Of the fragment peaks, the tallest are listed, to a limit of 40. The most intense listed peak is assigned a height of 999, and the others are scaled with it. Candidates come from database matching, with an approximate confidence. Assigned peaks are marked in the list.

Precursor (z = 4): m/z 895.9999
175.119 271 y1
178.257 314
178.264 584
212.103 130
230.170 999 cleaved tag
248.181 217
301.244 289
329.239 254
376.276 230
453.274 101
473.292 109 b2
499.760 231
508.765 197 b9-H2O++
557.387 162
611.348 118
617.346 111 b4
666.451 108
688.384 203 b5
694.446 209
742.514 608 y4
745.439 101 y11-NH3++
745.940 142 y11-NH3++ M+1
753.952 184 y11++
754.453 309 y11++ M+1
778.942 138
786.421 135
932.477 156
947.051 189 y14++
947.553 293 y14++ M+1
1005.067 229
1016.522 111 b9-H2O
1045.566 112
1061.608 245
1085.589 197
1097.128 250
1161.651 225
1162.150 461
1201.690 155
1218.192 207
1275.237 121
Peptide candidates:
1) [+229.1629]-KDGSASGTTLLEALDC[+57.0215]ILPPTRPTDK[+229.1629]PLR (0.45)
2) K[+229.1629]DGSASGTTLLEALDC[+57.0215]ILPPTRPTDK[+229.1629]PLR (0.40)
The doubt is over which residue is modified.

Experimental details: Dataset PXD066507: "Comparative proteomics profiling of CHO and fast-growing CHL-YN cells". Organism of origin: Cricetulus griseus. RIPA lysis, DTT/iodoacetamide, SP3 cleanup, on-bead trypsin digestion, TMT10plex labelling, pooling, basic reversed-phase fractionation into 24 fractions; nanoLC C18 90 min gradient, Orbitrap Fusion Lumos, data-dependent top-15 HCD MS2. Experimental condition: tmt channels: CHO-K1-IgG cells, CHL-YN-IgG cells, lung tissue (triplicates); fraction: 12. The enzyme used for digestion was trypsin. Fragmentation by HCD; spectra measured on Orbitrap Fusion Lumos.